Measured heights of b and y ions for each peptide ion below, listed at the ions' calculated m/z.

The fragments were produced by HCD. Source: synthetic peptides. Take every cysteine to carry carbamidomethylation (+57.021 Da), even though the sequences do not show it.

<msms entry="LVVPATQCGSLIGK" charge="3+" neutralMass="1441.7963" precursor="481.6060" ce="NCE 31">
<mz>147.113 213.160 204.134 574.356 734.387 317.218 430.302 566.295 963.493 312.228 581.366 1034.530 480.318 665.363 517.334 1131.583 259.171 367.697 615.829 409.281 869.455</mz>
<intensity>100.00 20.57 14.89 10.50 9.35 4.50 4.46 3.97 3.12 1.87 1.61 1.53 1.29 1.28 1.27 1.18 0.89 0.83 0.60 0.55 0.21</intensity>
<ann>"y_1" "b_2" "y_2" "y_6" "y_7" "y_3" "y_4" "y_11^2+" "y_9" "b_3" "b_6" "y_10" "b_5" "y_13^2+" "y_5" "y_11" "y_5^2+" "y_7^2+" "y_12^2+" "b_4" "b_8"</ann>
</msms>

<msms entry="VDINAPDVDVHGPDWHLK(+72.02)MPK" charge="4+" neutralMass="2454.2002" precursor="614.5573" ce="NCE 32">
<mz>648.321 709.356 215.103 971.978 923.451 244.166 672.000 506.276 640.826 688.406 816.404 612.316 147.113 375.206 1280.646 825.465 1007.496 577.628 1223.624 588.288 188.107 758.890 513.267 328.187 413.236 575.322 865.938 544.605 1417.704 1064.518 1516.773 473.240 1631.800 442.230 615.970 1011.544 1175.569 665.325 722.839 1126.571 884.408 939.442</mz>
<intensity>100.00 91.70 85.25 78.32 76.37 62.30 61.33 50.63 48.75 32.06 29.32 27.27 26.27 20.20 18.82 16.33 16.19 15.27 14.06 12.81 12.57 12.48 12.28 11.74 11.33 11.27 10.60 9.80 8.31 7.17 5.71 5.12 4.90 4.90 4.86 4.55 4.37 2.97 2.84 2.06 1.75 1.25</intensity>
<ann>"y_16^3+" "y_11^2+" "b_2" "y_16^2+" "y_15^2+" "y_2" "y_17^3+" "y_7^2+" "y_10^2+" "y_5" "y_13^2+" "y_9^2+" "y_1" "y_3" "y_10" "y_6" "y_17^2+" "y_14^3+" "y_9" "b_11^2+" "y_3^2+" "y_12^2+" "b_5" "b_3" "y_6^2+" "y_4" "y_14^2+" "y_13^3+" "y_11" "y_18^2+" "y_12" "y_11^3+" "y_13" "b_4" "y_15^3+" "y_7" "b_11" "b_13^2+" "b_14^2+" "y_8" "b_16^2+" "b_9"</ann>
</msms>

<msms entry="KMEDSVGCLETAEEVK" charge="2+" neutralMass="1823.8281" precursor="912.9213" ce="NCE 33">
<mz>1135.530 246.181 147.113 504.212 1321.630 676.351 1149.491 690.313 1565.700 1436.657 1234.598 504.266 575.304 389.185 1579.661 1078.509 1020.449 375.224 1696.740 918.478 805.394 907.365 1450.619 260.143 747.334 625.773</mz>
<intensity>100.00 45.48 36.11 35.67 31.01 30.74 30.62 29.03 27.93 25.71 25.29 24.96 22.45 21.22 18.63 18.13 17.15 16.97 15.76 15.64 15.56 14.92 12.05 12.05 8.47 7.93</intensity>
<ann>"y_10" "y_2" "y_1" "b_4" "y_12" "y_6" "b_10" "b_6" "y_14" "y_13" "y_11" "y_4" "y_5" "b_3" "b_14" "y_9" "b_9" "y_3" "y_15" "y_8" "y_7" "b_8" "b_13" "b_2" "b_7" "b_11^2+"</ann>
</msms>